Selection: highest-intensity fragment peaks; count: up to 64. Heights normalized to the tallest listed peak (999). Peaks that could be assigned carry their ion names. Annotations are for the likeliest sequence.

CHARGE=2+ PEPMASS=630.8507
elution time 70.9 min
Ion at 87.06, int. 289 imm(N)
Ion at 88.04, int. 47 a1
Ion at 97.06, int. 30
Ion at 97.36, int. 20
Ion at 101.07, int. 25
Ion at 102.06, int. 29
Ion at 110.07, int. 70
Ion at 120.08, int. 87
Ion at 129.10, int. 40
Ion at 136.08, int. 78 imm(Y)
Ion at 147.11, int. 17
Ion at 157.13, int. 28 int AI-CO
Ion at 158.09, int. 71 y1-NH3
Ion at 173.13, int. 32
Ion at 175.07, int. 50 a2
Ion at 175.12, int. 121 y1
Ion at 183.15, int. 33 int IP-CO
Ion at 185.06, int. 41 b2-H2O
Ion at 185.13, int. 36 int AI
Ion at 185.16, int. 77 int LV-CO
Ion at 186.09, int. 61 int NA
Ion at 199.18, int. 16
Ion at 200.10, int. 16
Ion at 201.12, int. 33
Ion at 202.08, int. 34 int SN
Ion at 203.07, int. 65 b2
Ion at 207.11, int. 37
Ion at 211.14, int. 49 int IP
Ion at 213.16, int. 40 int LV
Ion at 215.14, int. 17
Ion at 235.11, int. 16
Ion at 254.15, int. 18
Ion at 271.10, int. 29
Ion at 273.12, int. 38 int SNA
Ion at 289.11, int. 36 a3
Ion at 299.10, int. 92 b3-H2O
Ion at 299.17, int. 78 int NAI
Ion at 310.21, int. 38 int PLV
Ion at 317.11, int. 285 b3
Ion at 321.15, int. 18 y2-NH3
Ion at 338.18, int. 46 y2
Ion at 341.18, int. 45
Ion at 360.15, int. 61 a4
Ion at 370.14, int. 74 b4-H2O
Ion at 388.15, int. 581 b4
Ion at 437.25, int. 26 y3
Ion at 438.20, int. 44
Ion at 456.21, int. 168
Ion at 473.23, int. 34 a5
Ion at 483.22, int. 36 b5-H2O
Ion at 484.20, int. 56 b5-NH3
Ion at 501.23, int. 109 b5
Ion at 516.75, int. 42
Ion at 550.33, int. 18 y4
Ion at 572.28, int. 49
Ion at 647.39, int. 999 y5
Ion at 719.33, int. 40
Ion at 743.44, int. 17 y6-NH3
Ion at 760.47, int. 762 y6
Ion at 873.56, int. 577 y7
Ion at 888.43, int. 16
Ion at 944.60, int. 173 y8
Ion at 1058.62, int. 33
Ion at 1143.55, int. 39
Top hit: DSNAIIPLVYR, 0.99
Modifications: none | Formula: C57H93N15O17 | Mass error: -0.4 ppm | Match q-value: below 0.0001 | Neutral mass: 1259.687 Da | Order taken from the database: D1-S2

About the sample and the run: Sample organism: Paracoccus denitrificans SD1. Sample conditions: material: cells. Enzyme: trypsin. The mass spectrometer used was Orbitrap Exploris 480, with HCD as the fragmentation method.